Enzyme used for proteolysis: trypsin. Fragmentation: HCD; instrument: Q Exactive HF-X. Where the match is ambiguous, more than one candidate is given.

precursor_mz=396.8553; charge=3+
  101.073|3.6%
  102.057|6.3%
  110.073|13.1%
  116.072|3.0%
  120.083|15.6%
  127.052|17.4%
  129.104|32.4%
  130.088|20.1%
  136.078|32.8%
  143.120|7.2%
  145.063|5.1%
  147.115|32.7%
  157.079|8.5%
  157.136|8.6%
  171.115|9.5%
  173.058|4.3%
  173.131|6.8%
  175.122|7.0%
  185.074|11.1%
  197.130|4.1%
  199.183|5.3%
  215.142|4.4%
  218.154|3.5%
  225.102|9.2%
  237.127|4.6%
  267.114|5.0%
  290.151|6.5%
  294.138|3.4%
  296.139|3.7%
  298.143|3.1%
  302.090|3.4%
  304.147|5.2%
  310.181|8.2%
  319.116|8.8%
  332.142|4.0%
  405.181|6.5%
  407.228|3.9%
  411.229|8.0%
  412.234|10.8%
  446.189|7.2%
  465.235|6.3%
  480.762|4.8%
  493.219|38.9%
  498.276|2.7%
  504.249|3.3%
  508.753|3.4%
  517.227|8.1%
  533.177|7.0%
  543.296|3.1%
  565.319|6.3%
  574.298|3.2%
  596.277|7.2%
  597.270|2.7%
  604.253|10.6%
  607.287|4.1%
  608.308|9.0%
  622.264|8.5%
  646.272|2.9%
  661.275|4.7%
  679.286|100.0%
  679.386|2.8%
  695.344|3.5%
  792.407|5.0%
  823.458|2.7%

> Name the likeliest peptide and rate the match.
GDSHAFYTYK
Confidence: 0.99

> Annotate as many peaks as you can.
immonium H = 110.073; immonium F = 120.083; y1-18 = 129.104; y1-17 = 130.088; immonium Y = 136.078; a2 = 145.063; y1 = 147.115; b2 = 173.058; SHA internal = 296.139; y2 = 310.181; y3 = 411.229; y7^2 = 465.235; y8^2 = 508.753; y4 = 574.298; y6 = 792.407